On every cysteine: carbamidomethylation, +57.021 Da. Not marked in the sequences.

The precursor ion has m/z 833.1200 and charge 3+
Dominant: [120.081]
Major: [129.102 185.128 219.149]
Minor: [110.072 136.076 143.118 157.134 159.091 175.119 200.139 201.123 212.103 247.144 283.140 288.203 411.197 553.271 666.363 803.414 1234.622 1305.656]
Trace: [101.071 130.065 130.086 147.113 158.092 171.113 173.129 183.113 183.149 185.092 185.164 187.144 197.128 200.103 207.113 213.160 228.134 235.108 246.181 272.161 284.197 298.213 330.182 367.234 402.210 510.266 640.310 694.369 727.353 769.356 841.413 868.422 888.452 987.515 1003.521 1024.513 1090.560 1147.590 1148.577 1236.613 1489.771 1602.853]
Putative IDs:
1. LALSPN[Deamidated]AQVLALASGSSIHLYNTR - weak
2. LALSPNAQ[Deamidated]VLALASGSSIHLYNTR - weak
3. LALSPNAQVLALASGSSIHLYNTR picked at isotope +1 - very weak
Taxon: Homo sapiens
Assignments (top candidate): immonium Q (101.071), immonium H (110.072), immonium Y (136.076), a2 (157.134), y1-NH3 (158.092), y1 (175.119), b2 (185.128), ALS internal (272.161), VLA internal (284.197), b3 (298.213), b4-H2O (367.234), y6++ (402.210), y4 (553.271), y5 (666.363), y6 (803.414), y8 (1003.521), y9 (1090.560), y10 (1147.590), y11 (1234.622), y12 (1305.656), y14 (1489.771), y15 (1602.853)

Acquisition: The sample was obtained from Homo sapiens. Sample conditions: material: primary fibroblasts; treatment: interleukin 1-beta; extract: cytoplasmic fraction; method: Q Exactive, data-dependent, label-free. Proteins were cut into peptides with trypsin. Ions fragmented via HCD.